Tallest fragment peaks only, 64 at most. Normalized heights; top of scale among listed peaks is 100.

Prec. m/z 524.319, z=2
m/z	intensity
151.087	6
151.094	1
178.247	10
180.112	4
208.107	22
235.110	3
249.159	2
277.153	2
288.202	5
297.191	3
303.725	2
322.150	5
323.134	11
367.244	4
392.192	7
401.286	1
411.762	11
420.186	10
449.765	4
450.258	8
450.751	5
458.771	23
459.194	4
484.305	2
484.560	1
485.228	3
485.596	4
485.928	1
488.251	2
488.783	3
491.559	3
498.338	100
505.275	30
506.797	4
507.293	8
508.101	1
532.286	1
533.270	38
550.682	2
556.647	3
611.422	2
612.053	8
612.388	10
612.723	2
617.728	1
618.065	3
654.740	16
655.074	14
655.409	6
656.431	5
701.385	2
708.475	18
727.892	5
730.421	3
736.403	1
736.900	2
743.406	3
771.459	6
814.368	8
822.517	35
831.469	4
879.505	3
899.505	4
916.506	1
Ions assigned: 288.202 [y2 +RL], 401.286 [y3 +L], 498.338 [y4 +P], 611.422 [y5 +L], 708.475 [y6 +P], 822.517 [y7 +N], 411.762 [y7²⁺], 458.771 [b8²⁺], 208.107 [b2-H2O], 322.150 [b3-H2O], 323.134 [b3-NH3], 420.186 [b4-NH3], 532.286 [b5-H2O], 533.270 [b5-NH3], 743.406 [b7-NH3], 899.505 [b8-NH3], 449.765 [b8-H2O²⁺], 450.258 [b8-NH3²⁺], 367.244 [int. PLR]
Top candidate: QPNPLPLRL
Confidence in the match: very strong, 99%
Not ruled out: none
PTMs: none; Theoretical neutral mass: 1046.6237 Da; Intensity explained: 58%; Bond coverage: 7 of 8; Species: Homo sapiens; Neutral mass: 1046.623 Da

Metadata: Sample source (organism): Homo sapiens. Recorded for this sample: material: CD34-enriched hematopoietic progenitor cells from mobilized blood; clinical group: benign (no hematological malignancy); extract: HLA class I peptides (W6/32 immunoaffinity); method: nano-LC-MS/MS, Orbitrap Fusion Lumos, CID, positive. Enzyme field: none; sample not digested. Fragmentation | CID.